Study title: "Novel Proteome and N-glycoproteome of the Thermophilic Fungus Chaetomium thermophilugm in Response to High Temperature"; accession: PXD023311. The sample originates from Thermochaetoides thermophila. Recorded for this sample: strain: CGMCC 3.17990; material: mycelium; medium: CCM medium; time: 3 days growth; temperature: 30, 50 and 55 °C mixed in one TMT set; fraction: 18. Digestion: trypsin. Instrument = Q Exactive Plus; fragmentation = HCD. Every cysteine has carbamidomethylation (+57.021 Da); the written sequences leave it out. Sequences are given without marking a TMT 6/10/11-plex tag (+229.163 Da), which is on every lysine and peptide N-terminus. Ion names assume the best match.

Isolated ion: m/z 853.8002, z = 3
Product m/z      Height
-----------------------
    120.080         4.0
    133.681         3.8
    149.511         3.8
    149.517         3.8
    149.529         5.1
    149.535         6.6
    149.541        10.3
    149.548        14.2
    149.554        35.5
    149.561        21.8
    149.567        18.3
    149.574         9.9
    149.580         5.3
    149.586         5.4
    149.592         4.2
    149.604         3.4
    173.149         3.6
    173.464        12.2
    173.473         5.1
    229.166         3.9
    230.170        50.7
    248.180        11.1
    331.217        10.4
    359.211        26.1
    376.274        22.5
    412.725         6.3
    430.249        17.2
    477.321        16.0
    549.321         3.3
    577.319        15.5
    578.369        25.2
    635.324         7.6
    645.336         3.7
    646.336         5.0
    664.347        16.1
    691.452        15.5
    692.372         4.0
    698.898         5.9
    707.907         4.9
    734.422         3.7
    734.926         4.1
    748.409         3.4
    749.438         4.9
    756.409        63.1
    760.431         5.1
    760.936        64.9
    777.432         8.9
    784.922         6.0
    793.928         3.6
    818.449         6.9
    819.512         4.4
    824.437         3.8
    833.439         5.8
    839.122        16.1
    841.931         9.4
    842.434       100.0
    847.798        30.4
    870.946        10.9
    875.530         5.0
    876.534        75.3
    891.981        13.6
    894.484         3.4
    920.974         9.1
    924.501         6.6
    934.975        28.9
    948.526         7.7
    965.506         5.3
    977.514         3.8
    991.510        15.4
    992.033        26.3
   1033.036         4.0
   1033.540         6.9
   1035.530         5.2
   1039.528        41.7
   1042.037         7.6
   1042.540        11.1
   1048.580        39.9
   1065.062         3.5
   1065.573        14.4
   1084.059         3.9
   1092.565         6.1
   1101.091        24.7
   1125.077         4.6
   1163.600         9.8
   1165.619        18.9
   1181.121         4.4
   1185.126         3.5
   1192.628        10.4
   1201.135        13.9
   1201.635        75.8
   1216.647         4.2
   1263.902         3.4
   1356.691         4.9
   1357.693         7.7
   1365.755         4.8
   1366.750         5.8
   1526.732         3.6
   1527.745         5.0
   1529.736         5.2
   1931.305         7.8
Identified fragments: [(120.080, "Imm-F"), (230.170, "tag ion"), (331.217, "a1"), (359.211, "b1"), (376.274, "y1"), (430.249, "b2"), (477.321, "y2"), (549.321, "a3"), (577.319, "b3"), (578.369, "y3"), (645.336, "internal DKDG"), (646.336, "b4-18"), (664.347, "b4"), (691.452, "y4"), (698.898, "b8(2+)"), (749.438, "a5"), (756.409, "b9(2+)"), (760.936, "y10(2+)"), (777.432, "b5"), (784.922, "b10(2+)"), (818.449, "y11(2+)"), (819.512, "y5"), (842.434, "b11(2+)"), (847.798, "prec-18(3+)"), (870.946, "b12(2+)"), (876.534, "y6"), (891.981, "y12(2+)"), (924.501, "b6"), (934.975, "b13(2+)"), (948.526, "y13(2+)"), (991.510, "b14(2+)"), (992.033, "y14(2+)"), (1033.036, "b15-18(2+)"), (1033.540, "b15-18(2+)+i"), (1039.528, "b7"), (1042.037, "b15(2+)"), (1042.540, "b15(2+)+i"), (1048.580, "y8"), (1065.573, "y15(2+)"), (1084.059, "b16-17(2+)"), (1092.565, "b16(2+)"), (1101.091, "y16(2+)"), (1163.600, "y9")]
Assignment: EAFSLFDKDGDGQITTK
Estimated probability: 99%
Other contenders: none found
Modifications: only the fixed ones | Elemental formula: C106[13C]12H186N23[15N]3O36 | Calculated monoisotopic mass: 2558.3837 Da | Bond coverage: 16 of 16 | Taxon: Chaetomium thermophilum | Neutral mass: 2558.379 Da | Order taken from the database: none